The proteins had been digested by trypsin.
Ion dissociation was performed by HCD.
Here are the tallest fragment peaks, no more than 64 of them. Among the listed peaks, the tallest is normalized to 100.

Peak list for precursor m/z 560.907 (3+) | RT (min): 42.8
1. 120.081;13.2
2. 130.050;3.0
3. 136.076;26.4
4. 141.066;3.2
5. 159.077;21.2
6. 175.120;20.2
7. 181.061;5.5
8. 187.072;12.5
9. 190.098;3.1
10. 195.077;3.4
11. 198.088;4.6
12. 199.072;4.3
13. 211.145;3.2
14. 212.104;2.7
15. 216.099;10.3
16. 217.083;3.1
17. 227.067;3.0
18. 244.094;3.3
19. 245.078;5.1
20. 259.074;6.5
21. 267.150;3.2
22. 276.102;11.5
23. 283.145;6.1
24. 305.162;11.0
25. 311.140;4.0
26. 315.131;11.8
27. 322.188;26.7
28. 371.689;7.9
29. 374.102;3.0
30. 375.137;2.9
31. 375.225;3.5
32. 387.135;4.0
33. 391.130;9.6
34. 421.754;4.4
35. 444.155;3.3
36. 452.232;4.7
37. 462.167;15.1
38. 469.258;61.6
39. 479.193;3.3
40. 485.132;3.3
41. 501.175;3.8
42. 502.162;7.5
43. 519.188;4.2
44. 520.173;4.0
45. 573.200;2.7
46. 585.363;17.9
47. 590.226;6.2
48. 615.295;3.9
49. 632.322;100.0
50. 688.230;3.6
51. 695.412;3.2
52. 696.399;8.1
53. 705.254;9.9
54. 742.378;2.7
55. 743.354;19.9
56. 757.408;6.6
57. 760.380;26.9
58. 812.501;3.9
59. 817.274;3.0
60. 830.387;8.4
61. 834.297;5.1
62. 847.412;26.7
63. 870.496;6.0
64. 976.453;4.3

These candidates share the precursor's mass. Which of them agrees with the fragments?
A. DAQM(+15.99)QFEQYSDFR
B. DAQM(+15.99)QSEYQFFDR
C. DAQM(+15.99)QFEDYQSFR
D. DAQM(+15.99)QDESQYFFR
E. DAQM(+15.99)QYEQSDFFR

Option D, DAQM(+15.99)QDESQYFFR.

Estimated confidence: 0.99
Explained peaks: 175.120 is y1 | 322.188 is y2 | 469.258 is y3 | 632.322 is y4 | 760.380 is y5 | 847.412 is y6 | 976.453 is y7 | 187.072 is b2 | 315.131 is b3 | 462.167 is b4 | 590.226 is b5 | 705.254 is b6 | 834.297 is b7 | 305.162 is y2-NH3 | 452.232 is y3-NH3 | 615.295 is y4-NH3 | 743.354 is y5-NH3 | 830.387 is y6-NH3 | 444.155 is b4-H2O | 573.200 is b5-NH3 | 688.230 is b6-NH3 | 817.274 is b7-NH3 | 159.077 is a2 | 198.088 is int. SQ-H2O | 199.072 is int. ES-H2O | 216.099 is int. SQ | 217.083 is int. ES | 227.067 is int. DE-H2O | 244.094 is int. QD | 245.078 is int. DE | 276.102 is int. QM(+15.99) | 283.145 is int. YF-CO | 311.140 is int. YF | 391.130 is int. M(+15.99)QD | 519.188 is int. QM(+15.99)QD | 520.173 is int. M(+15.99)QDE | 120.081 is imm. F | 136.076 is imm. Y